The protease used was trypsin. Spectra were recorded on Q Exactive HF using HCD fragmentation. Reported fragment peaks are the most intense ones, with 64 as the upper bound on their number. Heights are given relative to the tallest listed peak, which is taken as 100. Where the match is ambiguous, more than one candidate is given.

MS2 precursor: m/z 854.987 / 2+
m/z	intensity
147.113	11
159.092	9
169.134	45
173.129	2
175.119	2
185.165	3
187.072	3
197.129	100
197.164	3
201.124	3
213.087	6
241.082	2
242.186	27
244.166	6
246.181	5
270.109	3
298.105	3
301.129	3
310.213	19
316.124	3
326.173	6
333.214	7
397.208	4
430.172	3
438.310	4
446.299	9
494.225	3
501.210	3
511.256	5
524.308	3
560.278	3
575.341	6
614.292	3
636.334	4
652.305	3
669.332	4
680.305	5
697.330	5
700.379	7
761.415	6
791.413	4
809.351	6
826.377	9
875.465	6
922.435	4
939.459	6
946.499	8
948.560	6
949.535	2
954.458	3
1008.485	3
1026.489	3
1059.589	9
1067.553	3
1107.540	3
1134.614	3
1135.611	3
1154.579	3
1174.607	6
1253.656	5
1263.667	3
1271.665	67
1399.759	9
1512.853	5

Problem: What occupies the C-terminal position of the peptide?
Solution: Lysine [K].

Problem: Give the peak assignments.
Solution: 147.113 y1+ +K, 246.181 y2+ +V, 333.214 y3+ +S, 446.299 y4+ +L, 575.341 y5+ +E, 761.415 y6+ +W, 875.465 y7+ +N, 946.499 y8+ +A, 1059.589 y9+ +I, 1174.607 y10+ +D, 1271.665 y11+ +P, 636.334 y11++, 1399.759 y12+ +K, 700.379 y12++, 1512.853 y13+ +I, 197.129 b2+ +PV, 310.213 b3+ +I, 438.310 b4+ +K, 948.560 b9+, 1263.667 b11+ +WE, 1253.656 y11-H2O+, 169.134 a2+, 173.129 int(LS-CO), 201.124 int(LS), 213.087 int(PD), 242.186 int(IK), 301.129 int(NW), 326.173 int(PDI), 397.208 int(PDIA), 430.172 int(NWE), 501.210 int(ANWE), 511.256 int(PDIAN), 697.330 int(PDIANW), 159.092 imm W

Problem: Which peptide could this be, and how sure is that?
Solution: PVIKPDIANWELSVK (high)